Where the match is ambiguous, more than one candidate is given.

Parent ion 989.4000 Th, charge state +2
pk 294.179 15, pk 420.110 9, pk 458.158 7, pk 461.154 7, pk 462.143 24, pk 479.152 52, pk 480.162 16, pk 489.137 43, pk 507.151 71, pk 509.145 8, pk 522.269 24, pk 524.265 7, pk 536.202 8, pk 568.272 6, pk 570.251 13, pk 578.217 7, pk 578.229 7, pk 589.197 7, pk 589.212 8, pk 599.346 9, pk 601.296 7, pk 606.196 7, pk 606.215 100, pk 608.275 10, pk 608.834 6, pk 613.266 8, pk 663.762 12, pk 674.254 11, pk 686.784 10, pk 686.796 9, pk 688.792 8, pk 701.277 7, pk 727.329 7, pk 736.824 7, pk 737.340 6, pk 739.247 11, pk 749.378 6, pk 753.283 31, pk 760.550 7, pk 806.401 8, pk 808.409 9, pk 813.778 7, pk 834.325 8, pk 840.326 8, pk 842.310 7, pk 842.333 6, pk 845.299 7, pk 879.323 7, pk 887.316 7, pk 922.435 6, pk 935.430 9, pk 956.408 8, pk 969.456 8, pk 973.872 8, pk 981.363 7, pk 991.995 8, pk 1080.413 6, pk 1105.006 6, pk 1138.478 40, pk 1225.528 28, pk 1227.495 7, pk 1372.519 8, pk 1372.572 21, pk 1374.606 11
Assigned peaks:
m/z 294.179: y2+ +FK
m/z 522.269: y4+ +NN
m/z 749.378: y6+ +NL
m/z 806.401: y7+ +G
m/z 1138.478: y10+ +GC[Carbamidomethyl]D
m/z 1225.528: y11+ +S
m/z 613.266: y11++
m/z 1372.572: y12+ +F
m/z 686.796: y12++
m/z 507.151: b4+
m/z 606.215: b5+ +V
m/z 753.283: b6+ +F
m/z 840.326: b7+ +S
m/z 727.329: y13-H2O++
m/z 489.137: b4-H2O+
m/z 879.323: b8-H2O+
m/z 479.152: a4+
Best candidate: C[Pyro-carbamidomethyl]ESFVFSGC[Carbamidomethyl]DGNLNNFK
Probability: 0.35
Precursor neutral mass: 1976.785 Da

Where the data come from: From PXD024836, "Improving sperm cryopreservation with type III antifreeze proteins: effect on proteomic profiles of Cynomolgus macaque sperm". Recorded for this sample: organism: Macaca fascicularis; material: sperm. The enzyme used for digestion was trypsin. Mass spectrometer used: timsTOF Pro.